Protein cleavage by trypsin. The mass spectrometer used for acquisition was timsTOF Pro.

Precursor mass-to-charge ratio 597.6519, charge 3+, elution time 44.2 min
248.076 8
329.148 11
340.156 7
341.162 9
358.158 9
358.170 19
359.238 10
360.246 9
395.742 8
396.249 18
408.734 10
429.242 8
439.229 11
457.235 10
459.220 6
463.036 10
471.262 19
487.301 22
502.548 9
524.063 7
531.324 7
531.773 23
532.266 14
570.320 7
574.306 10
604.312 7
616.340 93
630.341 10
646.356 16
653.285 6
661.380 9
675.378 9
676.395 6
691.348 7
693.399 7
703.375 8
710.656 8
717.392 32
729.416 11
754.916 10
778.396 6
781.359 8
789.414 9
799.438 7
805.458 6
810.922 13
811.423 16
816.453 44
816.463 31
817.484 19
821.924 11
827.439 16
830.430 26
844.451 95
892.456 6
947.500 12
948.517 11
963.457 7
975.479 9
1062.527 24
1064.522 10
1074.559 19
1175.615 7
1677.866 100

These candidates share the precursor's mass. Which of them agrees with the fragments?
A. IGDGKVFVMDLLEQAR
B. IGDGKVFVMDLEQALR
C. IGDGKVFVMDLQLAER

B. Tally of matched b and y ions: 16 for A, 18 for B and 16 for C.

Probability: 0.99
Ion assignments:
| m/z | ion |
|---|---|
| 359.238 | y(3) |
| 487.301 | y(4) |
| 616.340 | y(5) |
| 729.416 | y(6) |
| 844.451 | y(7) |
| 975.479 | y(8) |
| 1074.559 | y(9) |
| 810.922 | y(14)++ |
| 1677.866 | y(15) |
| 471.262 | b(5) |
| 570.320 | b(6) |
| 717.392 | b(7) |
| 816.463 | b(8) |
| 408.734 | b(8)++ |
| 947.500 | b(9) |
| 1062.527 | b(10) |
| 531.773 | b(10)++ |
| 1175.615 | b(11) |
| 827.439 | y(7)-NH3 |
| 830.430 | y(15)-H2O++ |
| 799.438 | b(8)-NH3 |
| 358.158 | int(DLE) |
| 358.170 | int(GDGK) |
| 811.423 | y(14)++ iso1 |